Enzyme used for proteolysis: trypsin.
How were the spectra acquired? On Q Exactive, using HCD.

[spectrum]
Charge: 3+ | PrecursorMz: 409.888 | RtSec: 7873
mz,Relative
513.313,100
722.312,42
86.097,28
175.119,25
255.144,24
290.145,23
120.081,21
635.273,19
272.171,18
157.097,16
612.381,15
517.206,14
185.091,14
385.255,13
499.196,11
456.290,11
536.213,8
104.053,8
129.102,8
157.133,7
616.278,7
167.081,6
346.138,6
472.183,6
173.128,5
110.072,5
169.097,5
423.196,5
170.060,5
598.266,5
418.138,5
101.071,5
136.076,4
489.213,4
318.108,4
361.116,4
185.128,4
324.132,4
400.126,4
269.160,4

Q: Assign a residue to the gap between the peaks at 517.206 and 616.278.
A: Measured gap 99.072 versus residue mass 99.068: a match to valine (V).

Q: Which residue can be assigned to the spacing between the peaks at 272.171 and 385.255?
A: They sit 113.084 apart, and that matches leucine or isoleucine (L/I) (residue mass 113.084).

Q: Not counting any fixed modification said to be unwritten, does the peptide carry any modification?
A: No, nothing to report.

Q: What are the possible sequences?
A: VGGMGDVVGALPR - 0.99

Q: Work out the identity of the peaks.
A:
86.097	immonium L/I
104.053	immonium M
129.102	a2
157.097	b2
157.133	internal-AL-CO
175.119	y1
185.128	internal-AL
255.144	y2-NH3
272.171	y2
361.116	internal-GMGD
385.255	y3
456.290	y4
489.213	a6
499.196	b6-H2O
513.313	y5
517.206	b6
598.266	b7-H2O
612.381	y6
616.278	b7

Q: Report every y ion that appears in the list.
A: y1, y2, y3, y4, y5 and y6.

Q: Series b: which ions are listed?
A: b2, b6 and b7.

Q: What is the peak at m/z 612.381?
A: m/z 612.381 = y6; the last 6 residues (VGALPR), charge 1+.